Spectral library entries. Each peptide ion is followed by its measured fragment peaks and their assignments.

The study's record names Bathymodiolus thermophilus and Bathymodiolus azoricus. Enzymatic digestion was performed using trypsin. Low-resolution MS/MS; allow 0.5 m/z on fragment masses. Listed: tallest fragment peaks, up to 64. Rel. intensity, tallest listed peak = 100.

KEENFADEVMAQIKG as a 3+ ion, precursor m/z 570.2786
242.21 2
314.97 3
317.19 3 y3
324.45 3
331.36 5
360.58 3
370.48 2
373.95 3 y7++
417.69 2
432.57 2
439.43 2
441.53 5
444.34 8
445.36 6
458.97 2
482.43 13 b8++
514.40 4
516.39 10 y5
517.51 6
518.45 8
523.12 10
524.02 3
526.22 2
531.83 40
539.35 8
541.77 2
545.40 100 b14+++
546.18 5
550.09 2
552.37 7
553.27 2
561.08 9
561.89 5
583.43 4
588.67 3
597.46 13 b10++
624.63 2
633.13 8 b11++
645.88 4
647.44 19 y6
648.44 9
670.78 2
676.00 2
676.97 2
683.81 11
697.18 9 b12++
719.60 3
725.43 3
739.18 4
744.73 7
745.99 2
747.52 2
753.34 18 b13++
754.06 22
783.77 2
787.47 2
817.76 6
834.49 2 b7
917.50 3
918.45 2
934.57 2
963.44 13 b8
964.48 2 b8 iso1
1062.57 4 b9
How sure: 99%

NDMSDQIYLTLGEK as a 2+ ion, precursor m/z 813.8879
333.23 23 y3 or a3
361.14 16 b3
446.40 25 y4
510.29 17
547.31 58 y5
579.43 19
655.34 19
659.43 20
660.49 83 y6
666.40 18
674.03 30
691.31 38 b6
699.96 16
705.37 17
723.72 29
734.29 17
736.37 15
737.98 27
747.45 21
750.18 19
761.95 16
770.31 39
777.60 30
786.32 24 b7-H2O
787.52 19
788.44 23
795.69 56
796.66 31
797.71 22
800.31 17
801.39 31
802.14 24
804.40 60 b7
805.08 71 p-H2O++
805.81 31
823.52 100 y7
824.57 61 y7 iso1
871.65 16
903.53 20
904.57 19
917.59 23
936.63 60 y8
937.47 20 y8 iso1
959.83 78
967.36 34 b8
1001.54 20
1005.12 42
1014.38 24
1063.42 22 b9-NH3
1064.52 27 y9
1065.46 28
1080.55 23 b9
1092.55 18
1097.74 23
1131.44 16
1162.95 17
1179.59 70 y10
1180.47 45 y10 iso1
1181.78 30
1266.65 57 y11
1267.64 46 y11 iso1
1277.70 24 b11-NH3
1299.57 16
1397.79 18 y12
How sure: 99%

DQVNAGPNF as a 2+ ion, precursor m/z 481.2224
244.10 6 b2
306.25 7
316.37 6
334.22 48
343.24 11 b3
360.27 3
377.24 8 y3
398.59 3
404.69 14
405.38 5
416.37 3
417.40 3
422.57 3
428.37 5
432.39 9
434.24 100 y4
435.19 8 y4 iso1
437.05 5
443.03 3
450.40 6
457.26 21 b4
458.58 9
459.50 7
463.48 7
464.35 10
466.41 4
469.05 3
470.27 4
472.05 23 p-H2O++
472.78 50
474.80 3
475.55 3
491.39 4
505.22 22 y5
506.34 4 y5 iso1
511.23 5 b5-NH3
517.34 4
527.29 3
528.24 94 b5
529.28 7 b5 iso1
535.14 7
564.93 7
582.16 8
585.31 5 b6
591.33 6
604.40 3
606.22 5
607.13 7
608.01 5
614.21 5
615.53 3
619.30 14 y6
620.95 3
622.31 4
629.50 3
632.98 21
648.00 6
664.60 5
700.52 3
701.38 4 y7-NH3
718.47 3 y7
752.45 3
796.46 7 b8
797.47 4 b8 iso1
How sure: 99%